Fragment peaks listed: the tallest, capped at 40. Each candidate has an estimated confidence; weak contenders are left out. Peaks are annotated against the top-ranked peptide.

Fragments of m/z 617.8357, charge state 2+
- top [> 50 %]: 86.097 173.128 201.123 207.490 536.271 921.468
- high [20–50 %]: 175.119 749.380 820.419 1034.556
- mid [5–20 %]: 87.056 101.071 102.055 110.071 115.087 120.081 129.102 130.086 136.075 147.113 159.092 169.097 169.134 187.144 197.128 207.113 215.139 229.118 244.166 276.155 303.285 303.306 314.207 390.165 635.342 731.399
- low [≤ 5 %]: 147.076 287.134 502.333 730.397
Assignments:
| m/z | ion |
|---|---|
| 147.113 | y1 +K |
| 276.155 | y2 +E |
| 536.271 | y4 +PY |
| 635.342 | y5 +V |
| 749.380 | y6 +N |
| 820.419 | y7 +A |
| 921.468 | y8 +T |
| 1034.556 | y9 +I |
| 201.123 | b2 +SL |
| 314.207 | b3 +I |
| 129.102 | y1-H2O |
| 130.086 | y1-NH3 |
| 173.128 | a2 |
| 169.134 | VP-CO internal |
| 187.144 | IT-CO internal |
| 197.128 | VP internal |
| 215.139 | IT internal |
| 287.134 | TAN internal |
| 390.165 | PYE internal |
| 86.097 | immonium L/I |
| 87.056 | immonium N |
| 102.055 | immonium E |
| 136.075 | immonium Y |
Suggested sequence: SLITANVPYEK
ID confidence: 0.99
Modifications: none; Formula: C56H91N13O18; Error: -3.0 ppm; Share of listed intensity explained: 76%; Bond coverage: 8 of 10; Measured neutral mass: 1233.657 Da; Termini: one end was not made by the enzyme; Stretches of unproven order: S1-L2, P8-Y9

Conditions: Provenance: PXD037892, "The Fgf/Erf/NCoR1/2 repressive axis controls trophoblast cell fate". Species sampled: Mus musculus. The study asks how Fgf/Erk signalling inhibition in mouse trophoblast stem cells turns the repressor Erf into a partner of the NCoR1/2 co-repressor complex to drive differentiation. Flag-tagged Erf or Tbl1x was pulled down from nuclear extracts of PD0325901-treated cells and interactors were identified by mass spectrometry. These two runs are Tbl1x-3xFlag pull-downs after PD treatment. Sample conditions: strain: TSGFP trophoblast stem cell line; material: trophoblast stem cells; genotype: Tbl1x-3xFlag overexpression; treatment: PD0325901; dose: 3 µM; extract: anti-FLAG co-immunoprecipitation of nuclear extract, on-bead digest; method: Q Exactive HF. Protein digestion was performed with trypsin. Fragmentation was done with HCD.